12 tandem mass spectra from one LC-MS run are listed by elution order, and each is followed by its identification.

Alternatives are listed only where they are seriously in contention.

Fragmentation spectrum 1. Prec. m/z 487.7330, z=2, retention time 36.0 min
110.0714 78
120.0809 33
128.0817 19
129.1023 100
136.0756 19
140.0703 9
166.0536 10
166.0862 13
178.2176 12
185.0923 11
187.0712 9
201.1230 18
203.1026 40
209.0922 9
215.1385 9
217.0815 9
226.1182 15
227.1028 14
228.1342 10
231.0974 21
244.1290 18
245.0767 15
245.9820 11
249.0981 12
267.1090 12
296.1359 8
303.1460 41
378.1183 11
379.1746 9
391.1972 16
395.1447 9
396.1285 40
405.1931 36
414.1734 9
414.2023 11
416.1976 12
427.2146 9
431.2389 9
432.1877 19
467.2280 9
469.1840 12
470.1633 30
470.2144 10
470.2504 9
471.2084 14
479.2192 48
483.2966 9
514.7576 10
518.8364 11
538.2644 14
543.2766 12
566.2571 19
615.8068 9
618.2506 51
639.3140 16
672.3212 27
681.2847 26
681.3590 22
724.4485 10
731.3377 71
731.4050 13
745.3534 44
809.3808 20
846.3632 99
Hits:
- KDLGEEHF [99%]
Bonds covered: 6 of 7 | Neutral mass: 973.451 Da
Labelled peaks: H immonium at 110.0714, F immonium at 120.0809, y1+ at 166.0862, internal-GE at 187.0712, b2-H2O+ at 226.1182, b2-NH3+ at 227.1028, b2+ at 244.1290, internal-EH-H2O at 249.0981, internal-EH at 267.1090, y2+ at 303.1460, b7++ at 405.1931, y3-H2O+ at 414.1734, y3+ at 432.1877, parent-NH3++ at 479.2192, b5+ at 543.2766, y5+ at 618.2506, b6+ at 672.3212, y6+ at 731.3377, b7+ at 809.3808, y7+ at 846.3632

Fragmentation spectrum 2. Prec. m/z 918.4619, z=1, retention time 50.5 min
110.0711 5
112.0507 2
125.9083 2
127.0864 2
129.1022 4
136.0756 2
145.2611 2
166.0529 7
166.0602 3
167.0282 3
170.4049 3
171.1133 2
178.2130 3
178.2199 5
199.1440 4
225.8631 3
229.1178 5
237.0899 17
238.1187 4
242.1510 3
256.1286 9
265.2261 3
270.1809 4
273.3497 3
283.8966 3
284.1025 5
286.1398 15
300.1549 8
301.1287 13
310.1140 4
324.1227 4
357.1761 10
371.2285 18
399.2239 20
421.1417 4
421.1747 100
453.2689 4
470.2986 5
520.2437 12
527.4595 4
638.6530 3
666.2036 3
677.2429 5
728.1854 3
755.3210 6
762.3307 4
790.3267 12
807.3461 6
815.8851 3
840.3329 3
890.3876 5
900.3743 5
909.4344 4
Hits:
- VEGIVPSAM[+15.9949] [99%]
Bonds covered: 7 of 8 | Neutral mass: 917.455 Da
Labelled peaks: y1+ at 166.0529, internal-GI at 171.1133, b2+ at 229.1178, y2+ at 237.0899, internal-PSA-H2O at 238.1187, internal-PSA at 256.1286, internal-GIV at 270.1809, b3+ at 286.1398, internal-EGI at 300.1549, y3+ at 324.1227, y4-CH4SO+ at 357.1761, a4+ at 371.2285, b4+ at 399.2239, y4+ at 421.1747, y5+ at 520.2437

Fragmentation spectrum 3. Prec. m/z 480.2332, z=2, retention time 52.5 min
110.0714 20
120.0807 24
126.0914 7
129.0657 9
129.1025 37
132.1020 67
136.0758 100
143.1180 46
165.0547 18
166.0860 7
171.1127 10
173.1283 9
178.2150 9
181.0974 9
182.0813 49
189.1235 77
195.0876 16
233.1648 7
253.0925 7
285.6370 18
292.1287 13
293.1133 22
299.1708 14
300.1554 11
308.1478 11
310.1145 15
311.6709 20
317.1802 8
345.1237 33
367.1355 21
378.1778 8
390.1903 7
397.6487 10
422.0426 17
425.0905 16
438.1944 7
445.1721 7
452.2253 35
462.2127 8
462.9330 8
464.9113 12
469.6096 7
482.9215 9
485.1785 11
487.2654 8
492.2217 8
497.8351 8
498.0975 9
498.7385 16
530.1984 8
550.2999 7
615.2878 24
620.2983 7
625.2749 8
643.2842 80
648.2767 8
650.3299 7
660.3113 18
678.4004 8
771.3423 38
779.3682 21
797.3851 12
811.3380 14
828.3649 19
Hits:
- GHDGLYQGL [99%]
Bonds covered: 6 of 8 | Neutral mass: 958.452 Da
Labelled peaks: H immonium at 110.0714, y1+ at 132.1020, Y immonium at 136.0758, y2-H2O+ at 171.1127, y2+ at 189.1235, b2+ at 195.0876, internal-HD at 253.0925, internal-YQ at 292.1287, y3-H2O+ at 299.1708, y3-NH3+ at 300.1554, b3+ at 310.1145, y3+ at 317.1802, b4+ at 367.1355, b5-H2O+ at 462.2127, a6+ at 615.2878, b6-H2O+ at 625.2749, b6+ at 643.2842, b7+ at 771.3423, b8-NH3+ at 811.3380, b8+ at 828.3649

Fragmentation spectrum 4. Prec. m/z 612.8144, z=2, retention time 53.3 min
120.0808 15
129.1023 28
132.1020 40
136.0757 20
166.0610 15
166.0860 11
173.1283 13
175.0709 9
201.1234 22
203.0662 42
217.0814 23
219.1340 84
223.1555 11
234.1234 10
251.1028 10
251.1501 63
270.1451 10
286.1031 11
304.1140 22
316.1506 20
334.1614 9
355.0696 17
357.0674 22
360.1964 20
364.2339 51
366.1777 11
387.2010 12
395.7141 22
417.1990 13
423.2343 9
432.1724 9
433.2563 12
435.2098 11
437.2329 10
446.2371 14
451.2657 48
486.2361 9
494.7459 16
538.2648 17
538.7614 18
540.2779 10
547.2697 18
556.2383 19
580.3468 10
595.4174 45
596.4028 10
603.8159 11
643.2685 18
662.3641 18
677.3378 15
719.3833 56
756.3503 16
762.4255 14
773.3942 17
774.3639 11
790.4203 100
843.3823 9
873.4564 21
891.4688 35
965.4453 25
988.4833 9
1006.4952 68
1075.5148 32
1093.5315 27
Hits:
- IHISPNGATDSL [99%]
Bonds covered: 9 of 11 | Neutral mass: 1223.614 Da
Labelled peaks: y1+ at 132.1020, internal-DS-CO at 175.0709, y2-H2O+ at 201.1234, internal-DS at 203.0662, internal-TD at 217.0814, y2+ at 219.1340, a2+ at 223.1555, b2+ at 251.1501, internal-TDS-H2O at 286.1031, internal-TDS at 304.1140, y3-H2O+ at 316.1506, y3+ at 334.1614, b7++ at 360.1964, b3+ at 364.2339, b8-NH3++ at 387.2010, b8++ at 395.7141, y4-H2O+ at 417.1990, b4-H2O+ at 433.2563, y4+ at 435.2098, b9-H2O++ at 437.2329, b9++ at 446.2371, b4+ at 451.2657, b10-H2O++ at 494.7459, b11-H2O++ at 538.2648, b11-H2O++ 13C at 538.7614, b11++ at 547.2697, internal-PNGATD at 556.2383, parent-H2O++ at 603.8159, b6+ at 662.3641, b7+ at 719.3833, y8-H2O+ at 756.3503, a8+ at 762.4255, b8-NH3+ at 773.3942, y8+ at 774.3639, b8+ at 790.4203, y9-H2O+ at 843.3823, b9-H2O+ at 873.4564, b9+ at 891.4688, b10-H2O+ at 988.4833, b10+ at 1006.4952, b11-H2O+ at 1075.5148, b11+ at 1093.5315

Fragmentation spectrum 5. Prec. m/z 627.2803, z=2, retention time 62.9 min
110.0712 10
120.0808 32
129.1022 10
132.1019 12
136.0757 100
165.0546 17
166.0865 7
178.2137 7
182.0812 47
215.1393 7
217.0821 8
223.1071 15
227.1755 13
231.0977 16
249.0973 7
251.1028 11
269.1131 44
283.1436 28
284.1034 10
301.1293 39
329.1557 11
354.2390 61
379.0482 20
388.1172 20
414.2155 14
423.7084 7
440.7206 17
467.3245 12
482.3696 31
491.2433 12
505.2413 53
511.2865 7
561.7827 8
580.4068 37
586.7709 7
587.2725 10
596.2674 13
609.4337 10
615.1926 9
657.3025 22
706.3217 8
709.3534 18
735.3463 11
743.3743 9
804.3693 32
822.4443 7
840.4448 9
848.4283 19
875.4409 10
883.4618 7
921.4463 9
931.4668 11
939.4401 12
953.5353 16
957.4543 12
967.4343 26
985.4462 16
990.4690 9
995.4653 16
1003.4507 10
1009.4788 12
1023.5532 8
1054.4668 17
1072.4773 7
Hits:
- EEM[+15.9949]LRFYSY [99%]
Bonds covered: 5 of 8 | Neutral mass: 1252.546 Da
Labelled peaks: F immonium at 120.0808, Y immonium at 136.0757, y1+ at 182.0812, a2+ at 231.0977, y2-H2O+ at 251.1028, y2+ at 269.1131, b5-H2O++ at 329.1557, b3-H2O+ at 388.1172, b5-H2O+ at 657.3025, y5+ at 735.3463, b6-H2O+ at 804.3693, y6+ at 848.4283, b7-CH4SO+ at 921.4463, y7-CH4SO+ at 931.4668, a7+ at 957.4543, b7-H2O+ at 967.4343, b7+ at 985.4462, y7+ at 995.4653, b8-H2O+ at 1054.4668, b8+ at 1072.4773

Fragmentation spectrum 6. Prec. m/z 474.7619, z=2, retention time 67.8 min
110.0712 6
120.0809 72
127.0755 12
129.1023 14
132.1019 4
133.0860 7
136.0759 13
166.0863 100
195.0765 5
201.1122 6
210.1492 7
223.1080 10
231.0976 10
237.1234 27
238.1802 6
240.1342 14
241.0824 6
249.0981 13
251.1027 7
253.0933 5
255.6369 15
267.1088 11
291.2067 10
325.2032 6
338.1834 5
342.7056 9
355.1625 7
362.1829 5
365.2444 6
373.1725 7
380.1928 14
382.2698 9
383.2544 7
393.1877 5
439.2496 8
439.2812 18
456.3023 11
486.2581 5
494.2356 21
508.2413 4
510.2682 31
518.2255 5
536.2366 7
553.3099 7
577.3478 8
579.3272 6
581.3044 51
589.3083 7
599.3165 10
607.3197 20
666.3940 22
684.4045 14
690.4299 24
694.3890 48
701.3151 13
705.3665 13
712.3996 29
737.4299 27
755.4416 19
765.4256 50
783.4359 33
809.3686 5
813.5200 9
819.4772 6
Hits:
- EELRALAF [99%]
Bonds covered: 6 of 7 | Neutral mass: 947.509 Da
Labelled peaks: F immonium at 120.0809, y1+ at 166.0863, a2+ at 231.0976, y2+ at 237.1234, b2-H2O+ at 241.0824, b4-H2O++ at 255.6369, b4-H2O+ at 510.2682, y5+ at 577.3478, b5-H2O+ at 581.3044, b5+ at 599.3165, a6+ at 684.4045, y6+ at 690.4299, b6-H2O+ at 694.3890, b6+ at 712.3996, a7+ at 755.4416, b7-H2O+ at 765.4256, b7+ at 783.4359, y7+ at 819.4772

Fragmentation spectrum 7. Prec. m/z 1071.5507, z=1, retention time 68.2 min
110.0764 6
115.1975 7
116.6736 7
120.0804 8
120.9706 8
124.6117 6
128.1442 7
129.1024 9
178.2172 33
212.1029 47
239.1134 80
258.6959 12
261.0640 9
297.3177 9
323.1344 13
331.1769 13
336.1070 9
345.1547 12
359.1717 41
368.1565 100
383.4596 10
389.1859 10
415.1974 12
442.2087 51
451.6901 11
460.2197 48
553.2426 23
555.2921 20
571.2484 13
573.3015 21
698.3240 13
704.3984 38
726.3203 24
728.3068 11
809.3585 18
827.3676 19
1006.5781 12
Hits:
- THEPNFTII [98%]
Bonds covered: 4 of 8 | Neutral mass: 1070.543 Da
Labelled peaks: F immonium at 120.0804, b2+ at 239.1134, internal-PNF at 359.1717, b3+ at 368.1565, internal-PNFT at 460.2197, internal-PNFTI at 573.3015, a6+ at 698.3240, y6+ at 704.3984, b6+ at 726.3203, b7-H2O+ at 809.3585, b7+ at 827.3676

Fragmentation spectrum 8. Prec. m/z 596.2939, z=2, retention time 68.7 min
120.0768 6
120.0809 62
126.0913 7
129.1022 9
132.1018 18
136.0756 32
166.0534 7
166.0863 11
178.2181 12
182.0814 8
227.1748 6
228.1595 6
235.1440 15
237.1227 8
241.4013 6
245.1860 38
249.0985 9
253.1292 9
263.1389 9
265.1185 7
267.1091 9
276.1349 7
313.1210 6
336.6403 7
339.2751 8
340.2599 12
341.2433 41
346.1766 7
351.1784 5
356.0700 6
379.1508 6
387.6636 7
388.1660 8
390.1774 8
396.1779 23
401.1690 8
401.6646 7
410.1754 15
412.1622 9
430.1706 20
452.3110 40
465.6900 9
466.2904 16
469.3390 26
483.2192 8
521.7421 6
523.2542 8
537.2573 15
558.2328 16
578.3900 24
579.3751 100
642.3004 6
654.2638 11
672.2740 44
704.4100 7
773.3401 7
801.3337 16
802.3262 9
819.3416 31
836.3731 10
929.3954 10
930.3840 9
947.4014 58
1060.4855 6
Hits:
- EHYQNFQLL [99%]
Bonds covered: 7 of 8 | Neutral mass: 1190.573 Da
Labelled peaks: F immonium at 120.0809, y1+ at 132.1018, Y immonium at 136.0756, y2-H2O+ at 227.1748, y2+ at 245.1860, b2-H2O+ at 249.0985, b2+ at 267.1091, internal-FQ at 276.1349, b5++ at 336.6403, internal-QNF at 390.1774, b6-H2O++ at 401.1690, b6-NH3++ at 401.6646, b6++ at 410.1754, b3-H2O+ at 412.1622, b3+ at 430.1706, b7-NH3++ at 465.6900, b8-H2O++ at 521.7421, y8-NH3++ at 523.2542, b4+ at 558.2328, b5-H2O+ at 654.2638, b5+ at 672.2740, b6-H2O+ at 801.3337, b6+ at 819.3416, b7-H2O+ at 929.3954, b7+ at 947.4014, b8+ at 1060.4855

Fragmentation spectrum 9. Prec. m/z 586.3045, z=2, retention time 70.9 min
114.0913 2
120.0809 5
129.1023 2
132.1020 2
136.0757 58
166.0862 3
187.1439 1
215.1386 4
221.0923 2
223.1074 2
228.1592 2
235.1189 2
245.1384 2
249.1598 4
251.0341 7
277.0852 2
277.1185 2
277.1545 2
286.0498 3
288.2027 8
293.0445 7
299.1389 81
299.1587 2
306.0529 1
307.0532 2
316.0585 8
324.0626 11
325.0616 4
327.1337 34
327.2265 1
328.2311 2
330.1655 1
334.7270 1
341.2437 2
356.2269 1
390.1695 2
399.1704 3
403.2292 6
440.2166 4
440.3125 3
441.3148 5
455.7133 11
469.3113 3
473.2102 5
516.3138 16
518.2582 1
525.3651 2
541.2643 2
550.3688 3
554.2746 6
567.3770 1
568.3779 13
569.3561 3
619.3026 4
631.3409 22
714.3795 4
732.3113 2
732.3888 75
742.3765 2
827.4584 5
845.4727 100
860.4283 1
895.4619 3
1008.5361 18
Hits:
- YYLTDIDRI [99%]
Bonds covered: 8 of 8 | Neutral mass: 1170.594 Da
Labelled peaks: y1-H2O+ at 114.0913, y1+ at 132.1020, Y immonium at 136.0757, internal-LT-CO at 187.1439, internal-LT at 215.1386, internal-YL-CO at 249.1598, internal-YL at 277.1545, y2+ at 288.2027, a2+ at 299.1389, b2+ at 327.1337, internal-LTD at 330.1655, y3+ at 403.2292, b3+ at 440.2166, y4+ at 516.3138, b4+ at 541.2643, y5+ at 631.3409, y6-H2O+ at 714.3795, y6+ at 732.3888, y7-H2O+ at 827.4584, y7+ at 845.4727, y8+ at 1008.5361

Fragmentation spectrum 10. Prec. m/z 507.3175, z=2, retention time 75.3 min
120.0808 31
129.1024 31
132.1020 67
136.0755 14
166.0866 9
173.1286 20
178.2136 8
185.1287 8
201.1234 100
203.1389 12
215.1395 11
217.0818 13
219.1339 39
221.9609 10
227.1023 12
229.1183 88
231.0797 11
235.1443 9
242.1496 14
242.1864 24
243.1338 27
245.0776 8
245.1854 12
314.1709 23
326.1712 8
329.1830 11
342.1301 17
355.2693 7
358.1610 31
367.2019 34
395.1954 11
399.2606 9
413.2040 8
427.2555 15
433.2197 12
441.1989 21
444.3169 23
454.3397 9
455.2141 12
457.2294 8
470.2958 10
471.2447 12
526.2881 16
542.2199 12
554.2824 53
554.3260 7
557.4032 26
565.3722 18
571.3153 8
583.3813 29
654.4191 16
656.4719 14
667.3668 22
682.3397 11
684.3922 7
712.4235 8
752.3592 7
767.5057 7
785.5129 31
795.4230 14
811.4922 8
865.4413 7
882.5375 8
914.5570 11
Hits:
- VEEVLKIAL [99%]
Bonds covered: 7 of 8 | Neutral mass: 1012.620 Da
Labelled peaks: y1+ at 132.1020, y2-H2O+ at 185.1287, a2+ at 201.1234, y2+ at 203.1389, b2+ at 229.1183, internal-LKI at 355.2693, b3+ at 358.1610, y4+ at 444.3169, internal-VLKI at 454.3397, b4+ at 457.2294, internal-EVLK at 470.2958, internal-EEVL at 471.2447, y5+ at 557.4032, y6+ at 656.4719, y7-H2O+ at 767.5057, y7+ at 785.5129, b7+ at 811.4922, b8+ at 882.5375, y8+ at 914.5570

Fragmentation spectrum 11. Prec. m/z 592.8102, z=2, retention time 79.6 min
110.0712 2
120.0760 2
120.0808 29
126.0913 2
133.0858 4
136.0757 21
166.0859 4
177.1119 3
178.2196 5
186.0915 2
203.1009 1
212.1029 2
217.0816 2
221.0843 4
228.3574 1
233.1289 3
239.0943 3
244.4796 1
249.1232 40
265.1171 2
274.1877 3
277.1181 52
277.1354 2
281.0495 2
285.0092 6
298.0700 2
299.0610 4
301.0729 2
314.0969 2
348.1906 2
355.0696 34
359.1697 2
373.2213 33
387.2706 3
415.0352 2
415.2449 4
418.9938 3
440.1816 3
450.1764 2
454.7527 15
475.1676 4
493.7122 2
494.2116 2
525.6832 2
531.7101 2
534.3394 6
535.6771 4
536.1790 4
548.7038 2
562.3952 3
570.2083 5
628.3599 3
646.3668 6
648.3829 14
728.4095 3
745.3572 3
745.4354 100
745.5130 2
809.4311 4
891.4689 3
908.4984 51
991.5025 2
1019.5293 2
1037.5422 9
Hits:
- FEYPNFIRV [99%]
Bonds covered: 7 of 8 | Neutral mass: 1183.606 Da
Labelled peaks: F immonium at 120.0808, Y immonium at 136.0757, internal-PN at 212.1029, a2+ at 249.1232, y2+ at 274.1877, b2+ at 277.1181, internal-PNF at 359.1697, y6++ at 373.2213, y3+ at 387.2706, b3+ at 440.1816, y7++ at 454.7527, y4+ at 534.3394, internal-PNFIR at 628.3599, y5+ at 648.3829, y6-NH3+ at 728.4095, y6+ at 745.4354, y7-NH3+ at 891.4689, y7+ at 908.4984, y8-H2O+ at 1019.5293, y8+ at 1037.5422

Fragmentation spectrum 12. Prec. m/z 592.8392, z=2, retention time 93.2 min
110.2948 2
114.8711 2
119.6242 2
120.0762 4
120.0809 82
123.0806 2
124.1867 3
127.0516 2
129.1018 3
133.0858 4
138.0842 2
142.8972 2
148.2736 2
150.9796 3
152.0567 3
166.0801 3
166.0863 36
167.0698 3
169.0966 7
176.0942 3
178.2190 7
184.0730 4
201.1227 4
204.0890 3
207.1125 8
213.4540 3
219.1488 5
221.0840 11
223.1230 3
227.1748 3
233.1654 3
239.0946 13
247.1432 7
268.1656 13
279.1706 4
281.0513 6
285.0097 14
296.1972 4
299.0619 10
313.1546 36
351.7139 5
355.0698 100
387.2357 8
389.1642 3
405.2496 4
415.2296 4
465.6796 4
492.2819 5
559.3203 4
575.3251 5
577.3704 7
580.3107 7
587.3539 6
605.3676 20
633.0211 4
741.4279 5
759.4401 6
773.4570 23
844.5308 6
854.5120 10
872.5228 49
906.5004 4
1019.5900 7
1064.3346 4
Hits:
- KYLSIPAVFF [99%]
Bonds covered: 7 of 9 | Neutral mass: 1183.664 Da
Labelled peaks: F immonium at 120.0809, y1+ at 166.0863, internal-PA at 169.0966, internal-LS at 201.1227, internal-VF-CO at 219.1488, internal-VF at 247.1432, internal-PAV at 268.1656, y2+ at 313.1546, b6++ at 351.7139, b7++ at 387.2357, b3+ at 405.2496, b4+ at 492.2819, a5+ at 577.3704, y5+ at 580.3107, b5-H2O+ at 587.3539, b5+ at 605.3676, b7+ at 773.4570, a8+ at 844.5308, b8-H2O+ at 854.5120, b8+ at 872.5228, b9+ at 1019.5900

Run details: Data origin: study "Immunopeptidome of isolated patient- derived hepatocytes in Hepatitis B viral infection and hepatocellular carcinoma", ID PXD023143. The sample was prepared from Homo sapiens. The sample: extract: HLA-I bound peptides (immunoprecipitation). Sample preparation did not include digestion with a protease. Spectra from Orbitrap Fusion Lumos, fragmentation method HCD.